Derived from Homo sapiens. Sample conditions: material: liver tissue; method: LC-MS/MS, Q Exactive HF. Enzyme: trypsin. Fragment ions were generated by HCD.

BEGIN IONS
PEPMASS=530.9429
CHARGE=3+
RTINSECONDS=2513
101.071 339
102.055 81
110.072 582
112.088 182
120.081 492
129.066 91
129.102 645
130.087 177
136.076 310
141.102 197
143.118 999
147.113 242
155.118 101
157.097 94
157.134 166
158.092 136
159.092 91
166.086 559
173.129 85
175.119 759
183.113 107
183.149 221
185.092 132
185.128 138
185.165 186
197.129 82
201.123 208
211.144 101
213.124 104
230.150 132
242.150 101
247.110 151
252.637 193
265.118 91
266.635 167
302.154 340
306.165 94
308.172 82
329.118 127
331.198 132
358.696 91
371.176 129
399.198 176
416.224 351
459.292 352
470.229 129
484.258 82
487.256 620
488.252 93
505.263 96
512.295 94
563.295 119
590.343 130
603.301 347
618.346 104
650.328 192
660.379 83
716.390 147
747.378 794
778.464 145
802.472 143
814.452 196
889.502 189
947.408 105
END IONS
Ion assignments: 101.071 Imm-Q, 110.072 Imm-H, 112.088 Imm-R-NH3, 120.081 Imm-F, 158.092 y1-NH3, 175.119 y1, 242.150 int(GLA), 266.635 b5(2+), 302.154 b6(2+), 308.172 int(HGL), 358.696 b7(2+), 399.198 y4-NH3, 416.224 y4, 563.295 y5, 603.301 b6, 650.328 y6, 716.390 b7, 747.378 y7
Hits:
1. HSHGLALQPSFPGSR (99%)
Elemental formula: C70H107N23O20
Monoisotopic mass: 1589.8063 Da
Matched intensity: 38%
Neutral mass: 1589.807 Da